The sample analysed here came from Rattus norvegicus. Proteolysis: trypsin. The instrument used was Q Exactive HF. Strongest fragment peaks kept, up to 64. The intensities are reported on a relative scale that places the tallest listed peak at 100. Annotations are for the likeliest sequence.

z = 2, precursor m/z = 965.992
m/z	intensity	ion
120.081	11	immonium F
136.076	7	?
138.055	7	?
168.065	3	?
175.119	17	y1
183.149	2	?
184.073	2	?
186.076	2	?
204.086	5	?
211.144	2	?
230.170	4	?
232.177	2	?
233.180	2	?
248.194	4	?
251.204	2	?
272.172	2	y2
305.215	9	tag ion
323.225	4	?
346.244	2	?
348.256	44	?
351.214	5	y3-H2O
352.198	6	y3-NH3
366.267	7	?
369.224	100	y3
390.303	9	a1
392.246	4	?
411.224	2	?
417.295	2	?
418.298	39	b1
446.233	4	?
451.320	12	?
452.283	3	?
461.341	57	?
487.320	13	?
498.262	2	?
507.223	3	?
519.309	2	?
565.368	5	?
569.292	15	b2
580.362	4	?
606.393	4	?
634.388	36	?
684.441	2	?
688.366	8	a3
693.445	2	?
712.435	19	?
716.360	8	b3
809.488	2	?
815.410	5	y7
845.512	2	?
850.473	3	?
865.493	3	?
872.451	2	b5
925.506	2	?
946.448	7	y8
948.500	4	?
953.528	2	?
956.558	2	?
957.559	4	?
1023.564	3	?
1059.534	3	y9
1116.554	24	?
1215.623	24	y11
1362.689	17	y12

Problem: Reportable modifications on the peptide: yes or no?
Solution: Affirmative: a TMTpro tag on the N-terminus and trioxidation on C2.

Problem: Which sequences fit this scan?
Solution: [+304.2071]-LC[+47.9847]FVGLMSMIDPPR (prob. 90%)

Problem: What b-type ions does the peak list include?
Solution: b1, b2, b3 and b5.

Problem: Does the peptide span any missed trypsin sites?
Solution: No missed sites.

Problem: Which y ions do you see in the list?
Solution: y1, y2, y3, y7, y8, y9, y11 and y12.